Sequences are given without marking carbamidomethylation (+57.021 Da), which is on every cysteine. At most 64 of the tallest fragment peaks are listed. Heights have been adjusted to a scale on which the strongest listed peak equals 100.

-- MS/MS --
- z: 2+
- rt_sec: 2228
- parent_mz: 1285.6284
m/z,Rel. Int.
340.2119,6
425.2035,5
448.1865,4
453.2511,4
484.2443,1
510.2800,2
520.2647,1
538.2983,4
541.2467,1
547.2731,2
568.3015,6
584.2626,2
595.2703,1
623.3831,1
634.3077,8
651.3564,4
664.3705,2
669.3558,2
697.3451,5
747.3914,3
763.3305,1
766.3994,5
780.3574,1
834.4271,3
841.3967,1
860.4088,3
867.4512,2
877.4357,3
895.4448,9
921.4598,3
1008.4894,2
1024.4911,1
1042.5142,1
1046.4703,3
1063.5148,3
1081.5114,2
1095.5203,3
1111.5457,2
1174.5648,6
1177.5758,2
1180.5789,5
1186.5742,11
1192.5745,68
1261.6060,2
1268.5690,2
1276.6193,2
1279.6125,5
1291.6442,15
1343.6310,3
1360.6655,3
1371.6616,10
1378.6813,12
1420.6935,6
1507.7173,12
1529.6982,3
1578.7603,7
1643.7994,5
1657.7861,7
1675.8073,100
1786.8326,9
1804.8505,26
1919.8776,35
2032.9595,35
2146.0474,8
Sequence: PTPEILDEPASEVPSSSSISVDADK, high, 99%
Mods: none
Chemical formula: C109H176N26O45
Theoretical neutral mass: 2569.2283 Da
Error: +5.4 ppm
Intensity explained: 84%
Cleavages seen: 18 of 24
Organism: Arabidopsis thaliana
Stretches of unproven order: P1-T2, P3-E4, V21-K25
Ion assignments:
b4 425.2035
PASEV internal 484.2443
y5 547.2731
PEILD internal 568.3015
y6 634.3077
PEILDE internal 697.3451
y7 747.3914
b7 766.3994
y8 834.4271
a8 867.4512
b8-H2O 877.4357
b8 895.4448
y9 921.4598
y10 1008.4894
y11 1095.5203
y12-H2O 1174.5648
y23-H2O 2+ 1177.5758
y23 2+ 1186.5742
y12 1192.5745
b12-H2O 1261.6060
prec-H2O 2+ 1276.6193
b12 1279.6125
y13 1291.6442
b13-H2O 1360.6655
b13 1378.6813
y14 1420.6935
y15 1507.7173
y16 1578.7603
y17-H2O 1657.7861
y17 1675.8073
y18-H2O 1786.8326
y18 1804.8505
y19 1919.8776
y20 2032.9595
y21 2146.0474

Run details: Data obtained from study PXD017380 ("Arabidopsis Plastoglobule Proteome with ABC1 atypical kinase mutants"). The sample was prepared from Arabidopsis thaliana. Conditions of this sample: strain: Col-0; time: 2.5 weeks growth; medium: soil, 16 hour photoperiod. The enzyme used for digestion was trypsin. Instrument for these spectra: Q Exactive.